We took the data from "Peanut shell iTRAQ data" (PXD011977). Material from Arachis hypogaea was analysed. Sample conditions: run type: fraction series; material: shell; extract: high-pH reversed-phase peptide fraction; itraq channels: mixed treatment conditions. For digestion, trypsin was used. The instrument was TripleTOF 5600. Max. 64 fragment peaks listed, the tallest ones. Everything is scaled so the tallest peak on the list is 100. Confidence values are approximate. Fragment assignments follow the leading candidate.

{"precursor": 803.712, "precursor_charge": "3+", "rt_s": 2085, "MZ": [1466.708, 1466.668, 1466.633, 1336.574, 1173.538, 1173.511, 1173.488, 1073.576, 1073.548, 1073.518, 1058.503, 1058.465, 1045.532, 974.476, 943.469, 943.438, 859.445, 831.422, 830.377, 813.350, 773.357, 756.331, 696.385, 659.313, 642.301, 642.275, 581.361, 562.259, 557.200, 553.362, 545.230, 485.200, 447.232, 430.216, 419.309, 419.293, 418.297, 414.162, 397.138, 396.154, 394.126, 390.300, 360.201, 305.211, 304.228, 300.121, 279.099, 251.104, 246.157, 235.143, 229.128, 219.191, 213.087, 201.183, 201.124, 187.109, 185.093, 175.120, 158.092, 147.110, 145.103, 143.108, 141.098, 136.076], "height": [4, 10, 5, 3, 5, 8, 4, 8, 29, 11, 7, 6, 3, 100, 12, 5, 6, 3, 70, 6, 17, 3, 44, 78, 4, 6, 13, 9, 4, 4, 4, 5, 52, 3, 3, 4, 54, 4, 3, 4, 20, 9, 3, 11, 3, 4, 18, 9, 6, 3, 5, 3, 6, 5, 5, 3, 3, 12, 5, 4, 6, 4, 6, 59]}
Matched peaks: Imm-Y 136.076, y1-NH3 158.092, y1 175.120, int PD-CO 185.093, int PD 213.087, y2-NH3 229.128, y2 246.157, int YD-CO 251.104, int YD 279.099, int PDS 300.121, cleaved tag 305.211, y3 360.201, a1 390.300, int DYD 394.126, int NPDS 414.162, b1 418.297, y4 447.232, int PDSNA 485.200, y5-NH3 545.230, a2 553.362, y5 562.259, b2 581.361, y6-NH3 642.275, y6 659.313, b3 696.385, y7-NH3 756.331, y7 773.357, y8-NH3 813.350, y8 830.377, b4 859.445, y9 943.469, b5 974.476, y10 1058.503, b6 1073.548, y11 1173.511, y12 1336.574, b9 1466.668
Best candidate: [+304.2054]-IYDYDVYN[+0.9840]DLGNPDSNAR
Confidence: almost certain, 99%
PTMs: an iTRAQ 8-plex tag on the N-terminus and deamidation on N8
Molecular formula: C98[13C]7H153N26[15N]O38
Monoisotopic mass: 2408.1075 Da
Share of listed intensity explained: 85%
Bond coverage: 17 of 17
Neutral mass: 2408.114 Da